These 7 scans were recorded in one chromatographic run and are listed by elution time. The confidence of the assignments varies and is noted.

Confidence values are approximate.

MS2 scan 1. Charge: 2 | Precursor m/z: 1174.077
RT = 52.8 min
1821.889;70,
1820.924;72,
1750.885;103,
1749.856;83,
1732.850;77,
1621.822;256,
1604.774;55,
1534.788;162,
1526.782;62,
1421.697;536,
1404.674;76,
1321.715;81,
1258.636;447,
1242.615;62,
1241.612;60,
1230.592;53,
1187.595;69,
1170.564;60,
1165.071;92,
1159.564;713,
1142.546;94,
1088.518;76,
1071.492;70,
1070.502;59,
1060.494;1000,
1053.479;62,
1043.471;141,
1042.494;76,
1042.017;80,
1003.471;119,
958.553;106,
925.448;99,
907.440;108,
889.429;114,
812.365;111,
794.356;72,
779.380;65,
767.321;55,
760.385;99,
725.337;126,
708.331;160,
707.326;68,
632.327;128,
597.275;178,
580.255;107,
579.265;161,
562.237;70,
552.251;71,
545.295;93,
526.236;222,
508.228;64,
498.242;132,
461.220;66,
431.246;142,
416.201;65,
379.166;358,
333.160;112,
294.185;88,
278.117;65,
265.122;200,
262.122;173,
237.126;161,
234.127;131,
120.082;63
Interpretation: TYNFAQSLYVVGNEQSNHFK selected as M+1
Certainty: secure, 99%
Peaks accounted for:
1821.889;70 [none],
1820.924;72 [y16],
1750.885;103 [none],
1749.856;83 [none],
1732.850;77 [y15-NH3],
1621.822;256 [y14],
1604.774;55 [none],
1534.788;162 [y13],
1526.782;62 [none],
1421.697;536 [y12],
1404.674;76 [y12-NH3],
1321.715;81 [none],
1258.636;447 [y11],
1242.615;62 [y11-NH3 13C],
1241.612;60 [y11-NH3],
1230.592;53 [none],
1187.595;69 [b10],
1170.564;60 [b10-NH3],
1165.071;92 [precursor-NH3++],
1159.564;713 [y10],
1142.546;94 [y10-NH3],
1088.518;76 [b9],
1071.492;70 [b9-NH3],
1070.502;59 [b9-H2O],
1060.494;1000 [y9],
1053.479;62 [none],
1043.471;141 [y9-NH3],
1042.494;76 [y9-H2O],
1042.017;80 [none],
1003.471;119 [y8],
958.553;106 [none],
925.448;99 [b8],
907.440;108 [b8-H2O],
889.429;114 [y7],
812.365;111 [b7],
794.356;72 [b7-H2O],
779.380;65 [none],
767.321;55 [none],
760.385;99 [y6],
725.337;126 [b6],
708.331;160 [b6-H2O 13C],
707.326;68 [b6-H2O],
632.327;128 [y5],
597.275;178 [b5],
580.255;107 [none],
579.265;161 [b5-H2O],
562.237;70 [none],
552.251;71 [none],
545.295;93 [y4],
526.236;222 [b4],
508.228;64 [b4-H2O],
498.242;132 [a4],
461.220;66 [int(NFAQ)],
431.246;142 [y3],
416.201;65 [none],
379.166;358 [b3],
333.160;112 [int(NFA)],
294.185;88 [y2],
278.117;65 [int(YN)],
265.122;200 [b2],
262.122;173 [int(NF)],
237.126;161 [a2],
234.127;131 [int(NF-CO)],
120.082;63 [Imm-F]

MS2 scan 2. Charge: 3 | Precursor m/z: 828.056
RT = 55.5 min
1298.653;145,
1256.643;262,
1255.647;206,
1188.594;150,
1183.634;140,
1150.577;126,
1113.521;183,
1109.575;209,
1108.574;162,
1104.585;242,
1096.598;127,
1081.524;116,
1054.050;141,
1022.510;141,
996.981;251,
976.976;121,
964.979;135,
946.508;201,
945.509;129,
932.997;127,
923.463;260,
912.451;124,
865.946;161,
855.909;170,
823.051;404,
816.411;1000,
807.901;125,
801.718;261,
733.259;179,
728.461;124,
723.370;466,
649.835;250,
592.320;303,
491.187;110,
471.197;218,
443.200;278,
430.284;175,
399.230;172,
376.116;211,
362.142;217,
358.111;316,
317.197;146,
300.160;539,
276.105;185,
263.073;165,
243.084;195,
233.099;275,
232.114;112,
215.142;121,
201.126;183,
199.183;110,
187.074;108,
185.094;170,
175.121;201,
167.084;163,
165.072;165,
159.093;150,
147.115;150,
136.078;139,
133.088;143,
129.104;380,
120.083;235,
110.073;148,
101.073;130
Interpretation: EMDIM[Oxidation]DVWFDSGSSHQAVLAAR selected as M+1
Certainty: secure, 99%
Peaks accounted for:
1298.653;145 [y13],
1256.643;262 [none],
1255.647;206 [none],
1188.594;150 [none],
1183.634;140 [y12],
1150.577;126 [none],
1113.521;183 [none],
1109.575;209 [none],
1108.574;162 [none],
1104.585;242 [none],
1096.598;127 [y11],
1081.524;116 [none],
1054.050;141 [none],
1022.510;141 [none],
996.981;251 [y18++],
976.976;121 [none],
964.979;135 [y18-CH4SO++],
946.508;201 [none],
945.509;129 [none],
932.997;127 [none],
923.463;260 [y17++],
912.451;124 [none],
865.946;161 [y16++],
855.909;170 [none],
823.051;404 [none],
816.411;1000 [y15++],
807.901;125 [y15-NH3++],
801.718;261 [none],
733.259;179 [b6-H2O],
728.461;124 [none],
723.370;466 [y14++],
649.835;250 [y13++],
592.320;303 [y12++],
491.187;110 [int(DIM[Oxidation]D)],
471.197;218 [b4-H2O],
443.200;278 [none],
430.284;175 [y4],
399.230;172 [none],
376.116;211 [none],
362.142;217 [int(M[Oxidation]DV)],
358.111;316 [b3-H2O],
317.197;146 [y3],
300.160;539 [none],
276.105;185 [none],
263.073;165 [int(M[Oxidation]D)],
243.084;195 [b2-H2O],
233.099;275 [a2],
232.114;112 [none],
215.142;121 [none],
201.126;183 [none],
199.183;110 [none],
187.074;108 [none],
185.094;170 [none],
175.121;201 [y1],
167.084;163 [none],
165.072;165 [none],
159.093;150 [Imm-W],
147.115;150 [none],
136.078;139 [none],
133.088;143 [none],
129.104;380 [none],
120.083;235 [Imm-F],
110.073;148 [Imm-H],
101.073;130 [Imm-Q]

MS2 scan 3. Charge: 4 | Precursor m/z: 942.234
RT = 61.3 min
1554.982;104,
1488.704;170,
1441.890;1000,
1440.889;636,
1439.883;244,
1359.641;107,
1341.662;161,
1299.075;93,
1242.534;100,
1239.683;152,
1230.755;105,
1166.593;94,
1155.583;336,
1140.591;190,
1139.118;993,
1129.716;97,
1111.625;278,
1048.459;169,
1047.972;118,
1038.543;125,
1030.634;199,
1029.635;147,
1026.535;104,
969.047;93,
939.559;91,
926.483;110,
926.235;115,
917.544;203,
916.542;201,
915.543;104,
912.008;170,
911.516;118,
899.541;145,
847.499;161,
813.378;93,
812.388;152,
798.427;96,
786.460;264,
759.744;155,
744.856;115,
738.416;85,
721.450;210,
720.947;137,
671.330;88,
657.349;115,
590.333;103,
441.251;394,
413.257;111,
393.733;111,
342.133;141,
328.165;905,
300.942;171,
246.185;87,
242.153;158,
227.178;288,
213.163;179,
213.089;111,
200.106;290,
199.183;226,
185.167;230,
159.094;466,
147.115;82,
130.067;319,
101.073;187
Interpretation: LVYDHGLLDEWM[Oxidation]PDEIYALHVQPDLPVGTIGSR selected as M+1
Certainty: probable, 90%
Peaks accounted for:
1554.982;104 [none],
1488.704;170 [b12],
1441.890;1000 [none],
1440.889;636 [none],
1439.883;244 [none],
1359.641;107 [none],
1341.662;161 [b11],
1299.075;93 [none],
1242.534;100 [none],
1239.683;152 [y12],
1230.755;105 [none],
1166.593;94 [none],
1155.583;336 [b10],
1140.591;190 [none],
1139.118;993 [y21++],
1129.716;97 [none],
1111.625;278 [y11],
1048.459;169 [none],
1047.972;118 [none],
1038.543;125 [none],
1030.634;199 [none],
1029.635;147 [none],
1026.535;104 [b9],
969.047;93 [none],
939.559;91 [none],
926.483;110 [none],
926.235;115 [none],
917.544;203 [none],
916.542;201 [none],
915.543;104 [none],
912.008;170 [y17++],
911.516;118 [b8],
899.541;145 [y9],
847.499;161 [none],
813.378;93 [none],
812.388;152 [none],
798.427;96 [b7],
786.460;264 [y8],
759.744;155 [y21+++],
744.856;115 [b12++],
738.416;85 [y14++],
721.450;210 [none],
720.947;137 [none],
671.330;88 [b11++],
657.349;115 [none],
590.333;103 [y6],
441.251;394 [none],
413.257;111 [none],
393.733;111 [y8++],
342.133;141 [int(PDE)],
328.165;905 [none],
300.942;171 [none],
246.185;87 [none],
242.153;158 [none],
227.178;288 [none],
213.163;179 [b2],
213.089;111 [none],
200.106;290 [none],
199.183;226 [none],
185.167;230 [a2],
159.094;466 [Imm-W],
147.115;82 [none],
130.067;319 [none],
101.073;187 [Imm-Q]

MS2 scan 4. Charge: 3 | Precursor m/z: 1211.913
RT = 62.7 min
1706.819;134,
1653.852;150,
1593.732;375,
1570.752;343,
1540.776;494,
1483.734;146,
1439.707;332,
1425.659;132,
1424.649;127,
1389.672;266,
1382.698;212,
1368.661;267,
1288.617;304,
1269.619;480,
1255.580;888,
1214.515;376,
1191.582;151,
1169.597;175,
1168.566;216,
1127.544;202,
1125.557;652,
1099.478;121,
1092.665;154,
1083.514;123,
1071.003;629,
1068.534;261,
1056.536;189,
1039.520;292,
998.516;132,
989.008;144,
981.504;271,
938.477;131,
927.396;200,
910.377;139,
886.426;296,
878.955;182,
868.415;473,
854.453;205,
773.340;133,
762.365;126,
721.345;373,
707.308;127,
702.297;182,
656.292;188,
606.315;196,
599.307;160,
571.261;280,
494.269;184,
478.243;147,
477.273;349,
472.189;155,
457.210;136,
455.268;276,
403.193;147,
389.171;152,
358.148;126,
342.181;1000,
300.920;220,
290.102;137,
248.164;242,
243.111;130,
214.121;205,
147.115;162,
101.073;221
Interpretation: AAANESYGYTADPIVSSDIIGM[Oxidation]TYGSLFDETQTK selected as M+2
Certainty: secure, 99%
Peaks accounted for:
1706.819;134 [y15],
1653.852;150 [none],
1593.732;375 [y14],
1570.752;343 [none],
1540.776;494 [none],
1483.734;146 [none],
1439.707;332 [none],
1425.659;132 [b14 13C],
1424.649;127 [b14],
1389.672;266 [y12],
1382.698;212 [none],
1368.661;267 [none],
1288.617;304 [y11],
1269.619;480 [none],
1255.580;888 [none],
1214.515;376 [b12],
1191.582;151 [none],
1169.597;175 [none],
1168.566;216 [none],
1127.544;202 [none],
1125.557;652 [y10],
1099.478;121 [b11],
1092.665;154 [none],
1083.514;123 [none],
1071.003;629 [none],
1068.534;261 [y9],
1056.536;189 [none],
1039.520;292 [none],
998.516;132 [none],
989.008;144 [none],
981.504;271 [y8],
938.477;131 [none],
927.396;200 [b9],
910.377;139 [b9-NH3],
886.426;296 [none],
878.955;182 [none],
868.415;473 [y7],
854.453;205 [none],
773.340;133 [none],
762.365;126 [none],
721.345;373 [y6],
707.308;127 [b7],
702.297;182 [none],
656.292;188 [none],
606.315;196 [y5],
599.307;160 [int(PIVSSD)],
571.261;280 [none],
494.269;184 [none],
478.243;147 [none],
477.273;349 [y4],
472.189;155 [none],
457.210;136 [b5],
455.268;276 [none],
403.193;147 [none],
389.171;152 [int(VSSD)],
358.148;126 [none],
342.181;1000 [none],
300.920;220 [none],
290.102;137 [int(SSD)],
248.164;242 [y2],
243.111;130 [none],
214.121;205 [b3],
147.115;162 [y1],
101.073;221 [Imm-Q]

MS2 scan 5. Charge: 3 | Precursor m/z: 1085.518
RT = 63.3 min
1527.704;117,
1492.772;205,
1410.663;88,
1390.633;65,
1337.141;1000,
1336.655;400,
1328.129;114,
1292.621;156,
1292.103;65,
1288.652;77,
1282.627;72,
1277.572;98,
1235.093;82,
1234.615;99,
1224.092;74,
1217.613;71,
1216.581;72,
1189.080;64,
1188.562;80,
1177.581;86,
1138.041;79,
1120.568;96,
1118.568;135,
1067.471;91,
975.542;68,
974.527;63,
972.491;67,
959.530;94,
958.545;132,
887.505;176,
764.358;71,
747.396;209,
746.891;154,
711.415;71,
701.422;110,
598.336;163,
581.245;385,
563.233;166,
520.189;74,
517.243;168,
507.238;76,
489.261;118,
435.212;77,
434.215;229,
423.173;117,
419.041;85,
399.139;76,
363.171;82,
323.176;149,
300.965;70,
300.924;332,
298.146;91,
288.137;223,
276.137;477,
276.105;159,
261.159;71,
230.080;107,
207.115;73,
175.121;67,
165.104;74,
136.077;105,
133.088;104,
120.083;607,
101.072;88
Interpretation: ASFQM[Oxidation]PEATLDEIYIHLTKEEDQLNDDA selected as M+2
Certainty: uncertain, 60%
Peaks accounted for:
1527.704;117 [y13],
1492.772;205 [none],
1410.663;88 [none],
1390.633;65 [y12],
1337.141;1000 [none],
1336.655;400 [y23++],
1328.129;114 [y23-NH3++],
1292.621;156 [none],
1292.103;65 [none],
1288.652;77 [none],
1282.627;72 [none],
1277.572;98 [y11],
1235.093;82 [none],
1234.615;99 [none],
1224.092;74 [none],
1217.613;71 [none],
1216.581;72 [none],
1189.080;64 [none],
1188.562;80 [none],
1177.581;86 [none],
1138.041;79 [none],
1120.568;96 [none],
1118.568;135 [none],
1067.471;91 [none],
975.542;68 [none],
974.527;63 [none],
972.491;67 [none],
959.530;94 [none],
958.545;132 [none],
887.505;176 [none],
764.358;71 [y13++],
747.396;209 [none],
746.891;154 [none],
711.415;71 [none],
701.422;110 [none],
598.336;163 [none],
581.245;385 [b5],
563.233;166 [b5-H2O],
520.189;74 [none],
517.243;168 [b5-CH4SO],
507.238;76 [none],
489.261;118 [none],
435.212;77 [none],
434.215;229 [b4],
423.173;117 [int(FQM[Oxidation])],
419.041;85 [none],
399.139;76 [none],
363.171;82 [int(SFQ)],
323.176;149 [none],
300.965;70 [none],
300.924;332 [none],
298.146;91 [none],
288.137;223 [b3-H2O],
276.137;477 [none],
276.105;159 [none],
261.159;71 [none],
230.080;107 [none],
207.115;73 [none],
175.121;67 [none],
165.104;74 [none],
136.077;105 [Imm-Y],
133.088;104 [none],
120.083;607 [Imm-F],
101.072;88 [Imm-Q]

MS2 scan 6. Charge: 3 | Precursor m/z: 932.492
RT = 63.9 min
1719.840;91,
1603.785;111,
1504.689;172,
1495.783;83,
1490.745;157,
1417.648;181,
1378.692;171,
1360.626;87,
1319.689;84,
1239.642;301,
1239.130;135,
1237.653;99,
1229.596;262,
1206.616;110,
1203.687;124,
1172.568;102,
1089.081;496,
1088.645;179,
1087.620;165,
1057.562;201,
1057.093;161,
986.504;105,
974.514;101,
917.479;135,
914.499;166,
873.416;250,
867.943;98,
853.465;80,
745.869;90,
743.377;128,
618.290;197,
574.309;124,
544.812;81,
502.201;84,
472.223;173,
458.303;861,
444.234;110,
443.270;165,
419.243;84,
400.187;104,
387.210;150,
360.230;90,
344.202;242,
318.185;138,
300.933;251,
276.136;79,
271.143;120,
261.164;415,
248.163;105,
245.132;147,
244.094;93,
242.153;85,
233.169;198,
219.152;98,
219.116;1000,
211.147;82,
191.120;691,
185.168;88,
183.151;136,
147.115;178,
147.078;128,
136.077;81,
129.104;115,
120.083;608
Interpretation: AFVGNEPFVVMLGDDLM[Oxidation]EDKIPLTK selected as M+1
Certainty: probable, 90%
Peaks accounted for:
1719.840;91 [none],
1603.785;111 [none],
1504.689;172 [none],
1495.783;83 [none],
1490.745;157 [y13],
1417.648;181 [none],
1378.692;171 [none],
1360.626;87 [none],
1319.689;84 [none],
1239.642;301 [y22++ 13C],
1239.130;135 [y22++],
1237.653;99 [none],
1229.596;262 [none],
1206.616;110 [none],
1203.687;124 [y10],
1172.568;102 [none],
1089.081;496 [y19++],
1088.645;179 [none],
1087.620;165 [none],
1057.562;201 [none],
1057.093;161 [none],
986.504;105 [none],
974.514;101 [none],
917.479;135 [y16++],
914.499;166 [none],
873.416;250 [none],
867.943;98 [y15++],
853.465;80 [none],
745.869;90 [y13++],
743.377;128 [none],
618.290;197 [b6],
574.309;124 [int(PFVVM)],
544.812;81 [none],
502.201;84 [none],
472.223;173 [b5-NH3],
458.303;861 [y4],
444.234;110 [none],
443.270;165 [int(PFVV)],
419.243;84 [none],
400.187;104 [int(VGNE)],
387.210;150 [none],
360.230;90 [none],
344.202;242 [int(PFV)],
318.185;138 [b3],
300.933;251 [none],
276.136;79 [none],
271.143;120 [int(VGN)],
261.164;415 [none],
248.163;105 [y2],
245.132;147 [int(PF)],
244.094;93 [int(NE)],
242.153;85 [none],
233.169;198 [none],
219.152;98 [none],
219.116;1000 [b2],
211.147;82 [int(IP)],
191.120;691 [a2],
185.168;88 [none],
183.151;136 [int(IP-CO)],
147.115;178 [y1],
147.078;128 [none],
136.077;81 [none],
129.104;115 [y1-H2O],
120.083;608 [Imm-F]

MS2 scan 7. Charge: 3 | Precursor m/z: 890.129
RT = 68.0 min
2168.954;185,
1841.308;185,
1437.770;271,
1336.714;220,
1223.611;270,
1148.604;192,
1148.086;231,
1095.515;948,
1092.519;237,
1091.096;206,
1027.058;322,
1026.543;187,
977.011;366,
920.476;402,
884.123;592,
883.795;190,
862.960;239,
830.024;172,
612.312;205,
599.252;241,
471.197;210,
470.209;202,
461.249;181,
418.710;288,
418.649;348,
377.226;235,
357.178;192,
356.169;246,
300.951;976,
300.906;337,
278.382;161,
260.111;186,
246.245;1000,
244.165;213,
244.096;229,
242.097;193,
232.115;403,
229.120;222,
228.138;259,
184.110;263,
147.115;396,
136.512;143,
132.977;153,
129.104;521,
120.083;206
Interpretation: QMLDQVLDIFQIKPDYDLDVMK selected as M+1
Certainty: favoured, 80%
Also possible: QMLDQ[Deamidated]VLDIFQIKPDYDLDVMK [outside chance, 5%]
Peaks accounted for (best match):
2168.954;185 [none],
1841.308;185 [none],
1437.770;271 [none],
1336.714;220 [y11],
1223.611;270 [y10],
1148.604;192 [none],
1148.086;231 [y19++],
1095.515;948 [y9],
1092.519;237 [none],
1091.096;206 [none],
1027.058;322 [none],
1026.543;187 [y17++],
977.011;366 [y16++],
920.476;402 [y15++],
884.123;592 [precursor-NH3+++],
883.795;190 [precursor-H2O+++],
862.960;239 [y14++],
830.024;172 [none],
612.312;205 [y10++],
599.252;241 [b5-NH3],
471.197;210 [b4-NH3],
470.209;202 [b4-H2O],
461.249;181 [none],
418.710;288 [none],
418.649;348 [none],
377.226;235 [y3],
357.178;192 [int(LDQ)],
356.169;246 [b3-NH3],
300.951;976 [none],
300.906;337 [none],
278.382;161 [none],
260.111;186 [b2],
246.245;1000 [none],
244.165;213 [none],
244.096;229 [int(DQ)],
242.097;193 [b2-H2O],
232.115;403 [a2],
229.120;222 [int(LD)],
228.138;259 [int(QV)],
184.110;263 [none],
147.115;396 [y1],
136.512;143 [none],
132.977;153 [none],
129.104;521 [y1-H2O],
120.083;206 [Imm-F]

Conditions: Conditions of this sample: material: bacterial cells; medium: meat simulation medium; time: exponential growth phase. Digested with trypsin. Spectra from Q Exactive HF-X, fragmentation method HCD.